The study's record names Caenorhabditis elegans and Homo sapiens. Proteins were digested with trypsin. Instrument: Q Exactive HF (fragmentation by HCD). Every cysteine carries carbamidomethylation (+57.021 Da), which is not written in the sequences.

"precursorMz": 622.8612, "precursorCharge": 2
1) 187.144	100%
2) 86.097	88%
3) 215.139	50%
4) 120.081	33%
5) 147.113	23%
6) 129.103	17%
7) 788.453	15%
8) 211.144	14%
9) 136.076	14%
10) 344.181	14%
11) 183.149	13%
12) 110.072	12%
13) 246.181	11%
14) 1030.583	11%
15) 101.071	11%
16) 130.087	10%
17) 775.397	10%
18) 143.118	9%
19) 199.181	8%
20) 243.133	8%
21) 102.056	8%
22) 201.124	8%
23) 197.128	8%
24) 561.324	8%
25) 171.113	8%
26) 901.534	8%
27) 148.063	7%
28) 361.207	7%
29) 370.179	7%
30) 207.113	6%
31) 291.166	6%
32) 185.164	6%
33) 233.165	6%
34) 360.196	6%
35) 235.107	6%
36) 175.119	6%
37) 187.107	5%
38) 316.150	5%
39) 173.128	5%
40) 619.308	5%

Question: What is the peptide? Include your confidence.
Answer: TIEIGGITVDVK
Estimated confidence: 99%

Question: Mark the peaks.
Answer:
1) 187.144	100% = a2
2) 86.097	88% = Imm-L/I
3) 215.139	50% = b2
4) 120.081	33% = ?
5) 147.113	23% = y1
6) 129.103	17% = y1-H2O
7) 788.453	15% = y8
8) 211.144	14% = ?
9) 136.076	14% = ?
10) 344.181	14% = b3
11) 183.149	13% = ?
12) 110.072	12% = ?
13) 246.181	11% = y2
14) 1030.583	11% = y10
15) 101.071	11% = ?
16) 130.087	10% = y1-NH3
17) 775.397	10% = ?
18) 143.118	9% = internal IG-CO
19) 199.181	8% = ?
20) 243.133	8% = internal IE
21) 102.056	8% = Imm-E
22) 201.124	8% = internal TV
23) 197.128	8% = b2-H2O
24) 561.324	8% = y5
25) 171.113	8% = internal IG
26) 901.534	8% = y9
27) 148.063	7% = ?
28) 361.207	7% = y3
29) 370.179	7% = ?
30) 207.113	6% = ?
31) 291.166	6% = ?
32) 185.164	6% = ?
33) 233.165	6% = ?
34) 360.196	6% = ?
35) 235.107	6% = ?
36) 175.119	6% = ?
37) 187.107	5% = ?
38) 316.150	5% = internal TVD
39) 173.128	5% = internal TV-CO
40) 619.308	5% = ?